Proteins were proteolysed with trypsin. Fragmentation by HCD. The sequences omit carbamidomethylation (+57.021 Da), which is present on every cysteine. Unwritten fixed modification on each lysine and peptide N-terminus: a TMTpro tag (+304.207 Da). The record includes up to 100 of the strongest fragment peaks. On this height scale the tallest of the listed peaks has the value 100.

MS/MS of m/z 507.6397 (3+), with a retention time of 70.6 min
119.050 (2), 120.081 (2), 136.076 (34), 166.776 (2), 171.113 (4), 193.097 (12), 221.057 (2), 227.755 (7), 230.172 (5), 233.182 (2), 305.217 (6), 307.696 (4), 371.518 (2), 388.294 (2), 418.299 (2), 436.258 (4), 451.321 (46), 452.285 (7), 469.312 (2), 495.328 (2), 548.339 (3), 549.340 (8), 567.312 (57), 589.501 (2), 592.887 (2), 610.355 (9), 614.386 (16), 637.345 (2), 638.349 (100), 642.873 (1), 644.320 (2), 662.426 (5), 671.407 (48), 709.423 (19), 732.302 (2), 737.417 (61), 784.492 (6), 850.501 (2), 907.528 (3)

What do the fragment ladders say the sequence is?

The precursor appears at m/z 507.6397 with charge 3+; its neutral mass is 1519.897 Da.

With water plus a proton (19.018) as the starting point, the y ladder from the C-terminus reads:
y1 451.321: +432.303 = K(+304.21)
y2 614.386: +163.065 = Y
y3 671.407: +57.021 = G
y4 784.492: +113.085 = L/I
Remainder from the last y ion to MH+: 736.41 = a gap, not read here

We read the b series from the N-terminus, starting from a proton (1.007):
b1 452.285: +451.278 = F with the terminal +304.21
b2 567.312: +115.027 = D
b3 638.349: +71.037 = A
b4 737.417: +99.068 = V
b5 850.501: +113.084 = L/I
b6 907.528: +57.027 = G
Step from the final b ion to the whole peptide (MH+ - H2O): 595.37 = a gap consistent with K(+304.21) + Y

FDAVIGYK is the matched peptide, and its calculated mass is 1519.890 Da. These steps cannot tell L from I.

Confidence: confident, 99%
Fragment matches: 451.321 [y1], 614.386 [y2], 307.696 [y2^2], 671.407 [y3], 784.492 [y4], 452.285 [b1], 567.312 [b2], 638.349 [b3], 737.417 [b4], 850.501 [b5], 907.528 [b6], 610.355 [a3], 709.423 [a4], 171.113 [AV internal], 120.081 [immonium F], 136.076 [immonium Y], 305.217 [whole tag]